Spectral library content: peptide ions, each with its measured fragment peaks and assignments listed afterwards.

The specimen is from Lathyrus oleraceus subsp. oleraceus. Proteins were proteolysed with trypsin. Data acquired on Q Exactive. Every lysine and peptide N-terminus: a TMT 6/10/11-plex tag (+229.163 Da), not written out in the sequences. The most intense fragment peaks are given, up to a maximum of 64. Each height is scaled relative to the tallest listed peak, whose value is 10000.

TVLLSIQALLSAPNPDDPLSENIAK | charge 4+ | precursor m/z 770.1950
1427.756, 422 <y(11)>; 1168.756, 649 <b(9)>; 1100.653, 2783 <y(8)>; 1055.667, 7544 <b(8)>; 1003.600, 471 <y(7)>; 984.629, 2861 <b(7)>; 966.619, 317 <b(7)-H2O>; 890.513, 2262 <y(6)>; 873.595, 404; 856.571, 3782 <b(6)>
838.559, 6836 <b(6)-H2O>; 810.564, 380; 803.481, 1140 <y(5)>; 743.486, 10000 <b(5)>; 725.476, 9351 <b(5)-H2O>; 714.382, 266 <y(11)++>; 674.439, 2041 <y(4)>; 656.454, 4978 <b(4)>; 561.355, 249; 560.397, 1785 <y(3)>
543.370, 3562 <b(3)>; 541.264, 334 <internal PLSEN>; 539.210, 1364 <internal PNPDD>; 538.251, 311 <internal PDDPL>; 524.236, 256; 522.183, 325; 515.376, 248 <a(3)>; 510.256, 351; 447.313, 8696 <y(2)>; 442.157, 463 <internal NPDD>
433.298, 481; 430.286, 1456 <b(2)>; 425.164, 357 <internal PDDP>; 424.183, 251 <internal PNPD>; 407.156, 278; 376.276, 3318 <y(1)>; 367.210, 806; 331.217, 452 <b(1)>; 329.181, 486 <internal SIQ>; 328.114, 2769 <internal PDD>
313.187, 486 <internal IQA>; 310.104, 328; 298.176, 294 <internal PLS>; 296.197, 388; 259.266, 1240; 257.260, 1556; 255.253, 2426; 253.248, 2778; 242.150, 1003 <internal IQ>; 230.170, 2042 <intact tag>
217.082, 293 <internal SE>; 213.087, 637 <internal PD>; 212.103, 3223 <internal PN>; 211.144, 475 <internal PL>; 201.123, 831 <internal LS>; 200.140, 289; 200.103, 564 <internal QA>; 185.128, 323 <internal AL>; 185.092, 288 <internal PD-CO>; 183.149, 917 <internal PL-CO>
183.113, 422 <internal LS-H2O>; 173.129, 516 <internal LS-CO>; 172.108, 292 <internal QA-CO>; 167.082, 838
Match confidence: 0.99

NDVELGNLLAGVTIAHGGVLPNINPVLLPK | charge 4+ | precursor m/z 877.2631
2383.313, 1152; 2173.213, 2319 <b(20)>; 2144.224, 388; 2060.135, 2397 <b(19)>; 2032.140, 1055 <a(19)>; 1961.061, 1669 <b(18)>; 1904.044, 537 <b(17)>; 1709.976, 405 <b(15)>; 1525.839, 482 <b(13)>; 1424.793, 526 <b(12)>
1325.725, 581 <b(11)>; 1268.709, 897 <b(10)>; 1197.667, 1644 <b(9)>; 1084.583, 3989 <b(8)>; 1056.683, 629; 976.558, 313; 971.499, 3267 <b(7)>; 943.503, 322 <a(7)>; 924.529, 652; 895.617, 818 <y(6)>
857.457, 1081 <b(6)>; 825.465, 1703; 800.433, 1224 <b(5)>; 759.475, 343; 699.496, 1398 <y(4)>; 696.424, 939; 687.351, 2151 <b(4)>; 668.428, 701; 586.413, 1516 <y(3)>; 583.336, 306
558.308, 577 <b(3)>; 535.297, 330; 486.286, 2375; 473.328, 10000 <y(2)>; 464.261, 429; 459.240, 1096 <b(2)>; 458.292, 402; 439.230, 796 <internal PNIN>; 410.167, 302; 376.275, 1626 <y(1)>
367.211, 287; 351.177, 470 <internal HGGV>; 332.160, 439; 325.187, 473 <internal LPN>; 314.150, 432; 311.171, 518 <internal NPV>; 310.212, 962 <internal VLP>; 259.267, 688; 257.260, 1385; 255.253, 1843
253.248, 2225; 248.180, 654; 230.170, 1729 <intact tag>; 212.103, 1613 <internal PN>; 204.098, 312; 197.128, 1494 <internal PV>; 195.085, 316; 187.071, 351; 183.149, 489; 170.045, 293
169.133, 1084 <internal PV-CO>; 167.081, 695; 120.081, 728; 110.072, 919 <imm(H)>
Match confidence: 0.90

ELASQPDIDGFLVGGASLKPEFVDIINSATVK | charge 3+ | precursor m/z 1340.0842
3723.463, 259; 3699.837, 260; 3265.767, 281; 2646.823, 288; 1661.935, 734 <y(13)>; 1255.638, 356 <b(10)>; 1198.617, 818 <b(9)>; 1189.703, 274 <y(9)>; 1159.697, 437; 1083.592, 326 <b(8)>
1074.669, 666 <y(8)>; 970.503, 2159 <b(7)>; 961.589, 736 <y(7)>; 945.526, 342; 848.505, 1070 <y(6)>; 758.425, 4487 <b(5)>; 743.461, 820; 740.415, 1614 <b(5)-H2O>; 734.461, 776 <y(5)>; 730.429, 1604 <a(5)>
712.418, 396; 647.432, 424 <y(4)>; 647.386, 1819; 645.288, 290 <internal PDIDGF>; 630.365, 3125 <b(4)>; 617.292, 353; 612.355, 876 <b(4)-H2O>; 602.371, 553 <a(4)>; 588.268, 814 <internal PEFVD>; 576.392, 1484 <y(3)>
558.381, 368 <y(3)-H2O>; 543.334, 4282 <b(3)>; 515.340, 586 <a(3)>; 498.220, 345 <internal PDIDG>; 475.344, 1232 <y(2)>; 472.297, 3770 <b(2)>; 444.302, 1081 <a(2)>; 441.198, 902 <internal PDID>; 433.208, 270 <internal IDGF>; 386.260, 292
376.275, 3840 <y(1)>; 374.170, 376 <internal PEF>; 359.212, 4751 <b(1)>; 351.312, 276; 331.217, 1512 <a(1)>; 326.171, 469 <internal PDI>; 320.124, 549 <internal DGF>; 313.243, 380; 298.176, 353; 259.268, 3188
257.261, 5137; 255.254, 7920; 253.248, 10000; 230.170, 8916 <intact tag>; 229.167, 296; 227.103, 568 <internal PE>; 213.087, 1104 <internal PD>; 204.087, 261; 201.123, 302 <internal SL>; 188.160, 388
186.153, 471; 173.150, 417; 138.055, 271; 120.081, 668 <imm(F)>
Match confidence: 0.99